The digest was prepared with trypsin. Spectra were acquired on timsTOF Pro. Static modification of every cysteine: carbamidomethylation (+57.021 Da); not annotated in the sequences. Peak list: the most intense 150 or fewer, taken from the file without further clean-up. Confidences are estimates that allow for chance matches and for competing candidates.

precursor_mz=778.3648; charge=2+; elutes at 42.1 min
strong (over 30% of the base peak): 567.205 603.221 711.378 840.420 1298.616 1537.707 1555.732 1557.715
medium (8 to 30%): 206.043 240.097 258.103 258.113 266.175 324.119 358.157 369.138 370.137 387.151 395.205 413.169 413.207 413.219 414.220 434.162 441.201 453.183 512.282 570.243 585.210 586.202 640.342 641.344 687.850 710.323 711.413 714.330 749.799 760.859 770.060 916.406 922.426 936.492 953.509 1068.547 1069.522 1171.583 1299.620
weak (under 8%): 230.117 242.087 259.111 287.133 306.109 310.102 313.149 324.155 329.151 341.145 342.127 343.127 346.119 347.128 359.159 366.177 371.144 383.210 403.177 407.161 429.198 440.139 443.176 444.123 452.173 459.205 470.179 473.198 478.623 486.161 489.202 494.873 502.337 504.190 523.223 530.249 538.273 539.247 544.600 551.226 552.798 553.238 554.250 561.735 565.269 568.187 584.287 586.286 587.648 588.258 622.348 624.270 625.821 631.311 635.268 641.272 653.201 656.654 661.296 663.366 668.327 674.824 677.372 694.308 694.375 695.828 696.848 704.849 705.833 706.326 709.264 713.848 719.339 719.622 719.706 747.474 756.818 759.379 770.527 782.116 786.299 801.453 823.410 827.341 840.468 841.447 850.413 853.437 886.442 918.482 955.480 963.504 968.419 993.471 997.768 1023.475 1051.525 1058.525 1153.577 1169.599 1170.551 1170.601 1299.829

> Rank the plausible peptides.
- EQETDLEAQVEHK, 0.99

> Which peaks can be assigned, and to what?
230.117 a2; 240.097 b2-H2O; 258.113 b2; 341.145 internal QET-H2O; 359.159 internal QET; 366.177 internal VEH; 369.138 b3-H2O; 387.151 b3; 395.205 y3-H2O; 413.219 y3; 429.198 internal DLEA; 470.179 b4-H2O; 512.282 y4; 585.210 b5-H2O; 586.202 b5-NH3; 603.221 b5; 640.342 y5; 641.344 y5 M+1; 704.849 y12-H2O^2; 711.378 y6; 713.848 y12^2; 823.410 y7-NH3; 827.341 b7-H2O; 840.420 y7; 916.406 b8; 936.492 y8-NH3; 953.509 y8; 1051.525 y9-NH3; 1068.547 y9; 1169.599 y10; 1170.601 y10 M+1; 1298.616 y11; 1299.620 y11 M+1; 1555.732 p

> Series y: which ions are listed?
y3, y4, y5, y6, y7, y8, y9, y10, y11 and y12.

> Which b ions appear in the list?
b2, b3, b5 and b8.

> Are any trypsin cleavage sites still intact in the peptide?
No site was missed.